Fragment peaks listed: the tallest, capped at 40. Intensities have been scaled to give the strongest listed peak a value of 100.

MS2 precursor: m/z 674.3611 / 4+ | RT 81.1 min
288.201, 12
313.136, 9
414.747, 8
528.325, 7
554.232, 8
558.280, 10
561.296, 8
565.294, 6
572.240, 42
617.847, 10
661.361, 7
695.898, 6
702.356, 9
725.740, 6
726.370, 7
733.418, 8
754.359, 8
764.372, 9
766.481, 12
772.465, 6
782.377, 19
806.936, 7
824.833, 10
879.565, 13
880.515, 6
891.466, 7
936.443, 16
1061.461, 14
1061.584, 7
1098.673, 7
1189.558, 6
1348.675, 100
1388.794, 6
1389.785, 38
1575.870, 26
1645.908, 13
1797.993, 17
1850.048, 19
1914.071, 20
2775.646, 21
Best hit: SHPYSPLPGLASVPGHM(ox)ALPRPGVIK - 0.90
PTMs: oxidation on M17 | Theoretical neutral mass: 2693.4476 Da | Explained intensity: 32% | Bond coverage: 9 of 25 | Protein match: Fos-related antigen 2 (FOSL2, P15408) | Taxon: Homo sapiens | Residues whose order the peaks leave open: S1-S5, P6-L7, P8-G9, A11-V13, H16-A18, P20-K26
Peak annotations: {"b5-H2O+": 554.232, "PYSPL internal": 558.280, "b5+": 572.240, "y11++": 617.847, "b14++": 702.356, "b7-H2O+": 764.372, "y7+": 766.481, "b7+": 782.377, "y8+": 879.565, "b9+": 936.443, "y13+": 1388.794, "y16+": 1645.908, "y18-H2O+": 1797.993}

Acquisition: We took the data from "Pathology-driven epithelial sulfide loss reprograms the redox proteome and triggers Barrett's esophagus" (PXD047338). The sample is from Homo sapiens. Experimental condition: material: esophageal biopsy. The digest was prepared with trypsin. Spectra from timsTOF Pro 2.